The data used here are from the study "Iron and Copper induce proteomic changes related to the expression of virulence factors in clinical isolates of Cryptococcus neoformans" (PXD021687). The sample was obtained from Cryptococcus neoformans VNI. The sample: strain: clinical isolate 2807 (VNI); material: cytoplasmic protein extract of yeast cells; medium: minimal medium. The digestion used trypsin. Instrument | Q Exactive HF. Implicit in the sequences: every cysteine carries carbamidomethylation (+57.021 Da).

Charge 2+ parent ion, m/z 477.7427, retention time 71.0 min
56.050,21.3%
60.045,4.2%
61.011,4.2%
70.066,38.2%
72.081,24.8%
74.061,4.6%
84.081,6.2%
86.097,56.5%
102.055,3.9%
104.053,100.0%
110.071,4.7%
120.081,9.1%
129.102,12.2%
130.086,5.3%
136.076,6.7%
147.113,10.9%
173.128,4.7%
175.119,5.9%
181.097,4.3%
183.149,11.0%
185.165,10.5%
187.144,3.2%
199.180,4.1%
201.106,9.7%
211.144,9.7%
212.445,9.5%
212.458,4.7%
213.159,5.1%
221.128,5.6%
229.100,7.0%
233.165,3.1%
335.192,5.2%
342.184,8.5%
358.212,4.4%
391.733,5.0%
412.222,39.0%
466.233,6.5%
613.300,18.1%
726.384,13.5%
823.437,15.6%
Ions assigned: 147.113 (y(1) +K), 335.192 (y(3) +ST), 466.233 (y(4) +M), 613.300 (y(5) +F), 726.384 (y(6) +L), 823.437 (y(7) +P), 412.222 (y(7)++), 229.100 (b(2) +MP), 342.184 (b(3) +L), 129.102 (y(1)-H2O), 130.086 (y(1)-NH3), 201.106 (a(2)), 183.149 (internal PL-CO), 211.144 (internal PL), 358.212 (internal PLF), 60.045 (S immonium), 70.066 (P immonium), 74.061 (T immonium), 84.081 (K-NH3 immonium), 86.097 (L/I immonium), 104.053 (M immonium), 120.081 (F immonium)
Peptide call: MPLFMSTK, very strong
Modified residues: none
Calculated monoisotopic mass: 953.4714 Da
Bonds covered: 6 of 7
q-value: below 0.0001
From protein: Isocitrate dehydrogenase [NADP] (CNAG_03920, J9VP27)
Species: Cryptococcus neoformans
Neutral mass: 953.471 Da
Order taken from the database: S6-T7